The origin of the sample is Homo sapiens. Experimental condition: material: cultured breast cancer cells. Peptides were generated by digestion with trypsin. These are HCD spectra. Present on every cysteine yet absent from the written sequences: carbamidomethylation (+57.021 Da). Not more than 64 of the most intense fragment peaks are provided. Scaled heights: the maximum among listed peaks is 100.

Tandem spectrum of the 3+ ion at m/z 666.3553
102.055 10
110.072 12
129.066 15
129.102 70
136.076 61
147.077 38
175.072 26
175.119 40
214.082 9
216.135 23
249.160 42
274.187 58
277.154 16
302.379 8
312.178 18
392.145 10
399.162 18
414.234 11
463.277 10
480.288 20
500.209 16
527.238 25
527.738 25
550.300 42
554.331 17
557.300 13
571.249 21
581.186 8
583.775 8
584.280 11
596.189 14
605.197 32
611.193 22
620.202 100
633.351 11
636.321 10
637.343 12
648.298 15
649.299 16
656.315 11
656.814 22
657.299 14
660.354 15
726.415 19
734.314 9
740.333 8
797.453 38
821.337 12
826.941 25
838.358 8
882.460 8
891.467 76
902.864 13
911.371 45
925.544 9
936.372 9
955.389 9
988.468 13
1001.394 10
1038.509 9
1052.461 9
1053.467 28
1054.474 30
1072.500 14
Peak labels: {"imm(E)": 102.055, "y1-H2O+": 129.102, "b2+": 216.135, "y10++": 463.277, "y6+": 554.331, "b12++": 636.321, "y19+++": 637.343, "precursor-H2O+++": 660.354, "y8+": 726.415, "y9+": 797.453, "y17++": 826.941, "y18-H2O++": 882.460, "y18++": 891.467, "y10+": 925.544}
Best candidate: SKENCISGPVKATAPVGGPK
Certainty: probable, 90%
Calculated monoisotopic mass: 1996.0412 Da
Precursor error: +1.5 ppm
Bond coverage: 7 of 19
Observed mass: 1996.044 Da
Stretches of unproven order: N4-V10, T13-A14, P15-K20